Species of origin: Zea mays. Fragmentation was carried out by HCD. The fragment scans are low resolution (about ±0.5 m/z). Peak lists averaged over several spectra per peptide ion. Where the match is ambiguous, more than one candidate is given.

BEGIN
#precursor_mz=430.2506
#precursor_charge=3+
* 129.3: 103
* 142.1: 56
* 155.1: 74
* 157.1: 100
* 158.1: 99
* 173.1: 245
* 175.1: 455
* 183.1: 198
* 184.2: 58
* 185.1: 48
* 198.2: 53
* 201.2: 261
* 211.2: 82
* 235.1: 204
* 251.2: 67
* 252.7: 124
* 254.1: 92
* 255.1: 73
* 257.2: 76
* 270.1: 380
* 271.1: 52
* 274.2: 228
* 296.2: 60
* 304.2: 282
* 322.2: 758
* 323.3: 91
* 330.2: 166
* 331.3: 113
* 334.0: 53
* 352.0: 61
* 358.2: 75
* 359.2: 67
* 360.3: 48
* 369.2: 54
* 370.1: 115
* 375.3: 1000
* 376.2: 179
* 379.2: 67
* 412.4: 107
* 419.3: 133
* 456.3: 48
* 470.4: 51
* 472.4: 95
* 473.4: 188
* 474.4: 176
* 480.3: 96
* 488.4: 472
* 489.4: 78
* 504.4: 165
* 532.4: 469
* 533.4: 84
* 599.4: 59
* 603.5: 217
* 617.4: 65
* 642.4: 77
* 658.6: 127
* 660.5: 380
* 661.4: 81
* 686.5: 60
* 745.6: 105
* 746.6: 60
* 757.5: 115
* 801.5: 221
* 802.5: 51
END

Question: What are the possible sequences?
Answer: ALHPLPGDITVR
Assignment confidence: 99%

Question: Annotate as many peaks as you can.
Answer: 175.1 -> y1; 274.2 -> y2; 375.3 -> y3; 488.4 -> y4; 603.5 -> y5; 660.5 -> y6; 757.5 -> y7; 379.2 -> y7²⁺; 322.2 -> b3; 419.3 -> b4; 532.4 -> b5; 686.5 -> b7; 801.5 -> b8; 358.2 -> y3-NH3; 470.4 -> y4-H2O; 642.4 -> y6-H2O; 304.2 -> b3-H2O; 504.4 -> a5; 376.2 -> y3+i; 489.4 -> y4+i; 533.4 -> b5+i; 661.4 -> y6+i; 802.5 -> b8+i